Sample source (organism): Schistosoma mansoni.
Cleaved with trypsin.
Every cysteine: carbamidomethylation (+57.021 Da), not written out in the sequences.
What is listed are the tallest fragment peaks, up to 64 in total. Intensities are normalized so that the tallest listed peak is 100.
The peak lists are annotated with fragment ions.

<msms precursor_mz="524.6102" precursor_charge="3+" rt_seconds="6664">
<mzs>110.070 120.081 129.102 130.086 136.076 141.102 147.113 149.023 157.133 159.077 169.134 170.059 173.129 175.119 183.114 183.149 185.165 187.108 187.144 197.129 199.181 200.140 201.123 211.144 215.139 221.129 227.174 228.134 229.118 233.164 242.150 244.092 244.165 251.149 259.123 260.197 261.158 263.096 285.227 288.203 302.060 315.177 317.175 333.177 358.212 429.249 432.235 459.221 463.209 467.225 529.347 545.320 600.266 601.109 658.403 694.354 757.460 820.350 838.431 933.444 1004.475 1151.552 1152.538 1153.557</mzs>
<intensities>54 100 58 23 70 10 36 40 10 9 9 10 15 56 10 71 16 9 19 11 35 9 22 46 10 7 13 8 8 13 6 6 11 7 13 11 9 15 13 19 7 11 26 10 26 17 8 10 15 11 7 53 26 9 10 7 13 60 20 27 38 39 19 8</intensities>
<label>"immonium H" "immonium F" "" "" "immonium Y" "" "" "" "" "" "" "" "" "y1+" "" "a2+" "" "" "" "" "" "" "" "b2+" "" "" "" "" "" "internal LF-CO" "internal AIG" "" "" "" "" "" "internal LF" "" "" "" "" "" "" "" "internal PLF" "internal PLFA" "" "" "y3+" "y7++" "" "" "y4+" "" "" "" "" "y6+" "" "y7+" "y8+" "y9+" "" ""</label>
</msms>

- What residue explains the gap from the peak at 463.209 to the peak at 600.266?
  Taking the difference yields 137.057, in agreement with histidine (H), residue mass 137.059.

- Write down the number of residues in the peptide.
  Residue count: 13.

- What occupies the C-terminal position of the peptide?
  Arginine, symbol R.

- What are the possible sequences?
  LPPLFAIGYHQCR (confidence 99%)

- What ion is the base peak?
  The ion immonium F gives the peak at m/z 120.081; it corresponds to the immonium ion of phenylalanine.

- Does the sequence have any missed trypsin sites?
  It has none.

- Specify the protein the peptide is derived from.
  Glucosidase II subunit alpha (G4M039), residues 401 to 413.